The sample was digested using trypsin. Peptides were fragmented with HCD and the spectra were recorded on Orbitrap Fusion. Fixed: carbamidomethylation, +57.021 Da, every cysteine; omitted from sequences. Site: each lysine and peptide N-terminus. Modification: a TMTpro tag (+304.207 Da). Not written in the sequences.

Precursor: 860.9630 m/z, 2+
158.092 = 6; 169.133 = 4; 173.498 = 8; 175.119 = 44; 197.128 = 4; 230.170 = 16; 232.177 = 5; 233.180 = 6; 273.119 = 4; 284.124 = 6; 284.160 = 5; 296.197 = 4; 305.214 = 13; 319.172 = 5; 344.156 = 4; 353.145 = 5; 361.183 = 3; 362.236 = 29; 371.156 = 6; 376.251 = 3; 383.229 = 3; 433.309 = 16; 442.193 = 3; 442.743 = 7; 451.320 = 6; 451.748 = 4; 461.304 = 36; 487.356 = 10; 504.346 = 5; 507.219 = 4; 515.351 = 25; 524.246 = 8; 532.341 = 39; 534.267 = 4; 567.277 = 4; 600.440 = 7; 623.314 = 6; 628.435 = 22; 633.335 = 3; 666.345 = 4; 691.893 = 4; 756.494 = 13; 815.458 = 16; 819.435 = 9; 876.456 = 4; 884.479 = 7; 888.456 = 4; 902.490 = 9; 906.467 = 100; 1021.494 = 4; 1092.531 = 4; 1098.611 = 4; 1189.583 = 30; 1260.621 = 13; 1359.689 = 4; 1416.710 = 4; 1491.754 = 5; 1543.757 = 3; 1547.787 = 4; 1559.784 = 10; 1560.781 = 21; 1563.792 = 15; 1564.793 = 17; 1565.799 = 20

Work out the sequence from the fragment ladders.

The precursor ion at m/z 860.9630 carries charge 2+, so its neutral mass is 1719.911 Da.

Beginning at water plus a proton (19.018), read the y ions from the C-terminus:
y1 175.119: +156.101 = R
y? 361.183: +186.064 = a mass that would fit W, or A + D, or E + G
y? 524.246: +163.063 = Y
y? 623.314: +99.068 = V
y? 819.435: +196.121 = a mass that would fit P + V
y? 906.467: +87.032 = S
y? 1021.494: +115.027 = D
y? 1092.531: +71.037 = A
y? 1189.583: +97.052 = P
y? 1260.621: +71.038 = A
y? 1359.689: +99.068 = V
End of the y ladder to MH+: 361.23 = G with the terminal +304.21

b ladder as read from the N-terminus, with a proton (1.007) as the base:
b1 362.236: +361.229 = G with the terminal +304.21
b2 461.304: +99.068 = V
b3 532.341: +71.037 = A
b? 815.458: +283.117 = a mass that would fit P + W
b? 902.490: +87.032 = S
b? 1098.611: +196.121 = a mass that would fit P + V

The steps fix GVAPADS{196.121}VY{186.064}R, where a mass stands for residues that they leave open.

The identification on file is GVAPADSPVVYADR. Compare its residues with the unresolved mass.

PV accounts for the 196.121 gap (calc. 196.121).
AD accounts for the 186.064 gap (calc. 186.064).
Peptide mass: 1719.912 Da (calculated).

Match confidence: 99%
What each peak is: {"y1-NH3": 158.092, "internal-PV-CO": 169.133, "y1": 175.119, "internal-PV": 197.128, "y2-NH3": 273.119, "internal-PAD": 284.124, "internal-SPV": 284.160, "internal-PVV": 296.197, "tag ion": 305.214, "y3-NH3": 344.156, "y3": 361.183, "b1": 362.236, "internal-PADS": 371.156, "internal-SPVV": 383.229, "a2": 433.309, "b2": 461.304, "a3": 504.346, "y4-NH3": 507.219, "y4": 524.246, "b3": 532.341, "internal-PADSPV": 567.277, "y5": 623.314, "b6": 815.458, "y7": 819.435, "b7-H2O": 884.479, "y8-H2O": 888.456, "b7": 902.490, "y8": 906.467, "y9": 1021.494, "y10": 1092.531, "b9": 1098.611, "y11": 1189.583, "y12": 1260.621, "y13": 1359.689}